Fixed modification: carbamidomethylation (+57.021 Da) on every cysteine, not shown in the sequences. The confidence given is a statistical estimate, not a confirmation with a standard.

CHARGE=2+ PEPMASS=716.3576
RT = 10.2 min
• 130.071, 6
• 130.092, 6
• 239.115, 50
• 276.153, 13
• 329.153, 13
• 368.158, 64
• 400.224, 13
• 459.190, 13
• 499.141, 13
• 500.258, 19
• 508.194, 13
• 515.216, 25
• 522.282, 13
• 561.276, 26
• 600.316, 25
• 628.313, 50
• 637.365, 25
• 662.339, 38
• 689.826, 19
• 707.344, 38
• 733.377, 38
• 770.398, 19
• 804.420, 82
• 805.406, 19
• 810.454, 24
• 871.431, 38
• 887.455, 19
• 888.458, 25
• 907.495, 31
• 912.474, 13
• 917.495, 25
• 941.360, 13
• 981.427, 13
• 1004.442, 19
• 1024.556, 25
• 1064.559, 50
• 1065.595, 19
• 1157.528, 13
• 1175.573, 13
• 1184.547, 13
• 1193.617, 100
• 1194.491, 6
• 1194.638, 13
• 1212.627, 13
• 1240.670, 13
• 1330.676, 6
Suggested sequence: THEFIAATPSETK
Assignment confidence: 99%
Could also be: none
PTMs: none | Formula: C63H98N16O22 | Precursor error: -2.5 ppm | Explained intensity: 59% | Bonds covered: 9 of 12 | Neutral mass: 1430.701 Da | Residues the ladder does not order: P9-E11, T12-K13
Annotated peaks: y11 = 1193.62, y8 = 804.42, b3 = 368.16, y10 = 1064.56, b2 = 239.12, b5 = 628.31, y7 = 733.38, b8 = 871.43, y6 = 662.34, prec-H2O^2+ = 707.34, b4 = 515.22, y9 = 917.50, a5 = 600.32, b7 = 770.40, y11-H2O = 1175.57, b11 = 1184.55, y12 = 1330.68

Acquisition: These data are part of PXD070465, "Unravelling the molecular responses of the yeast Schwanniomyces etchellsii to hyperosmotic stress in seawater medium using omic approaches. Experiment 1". Experimental condition: organism: Schwanniomyces etchellsii; strain: CECT 11406; material: yeast cells. Enzyme: trypsin. Acquired on TripleTOF 6600+.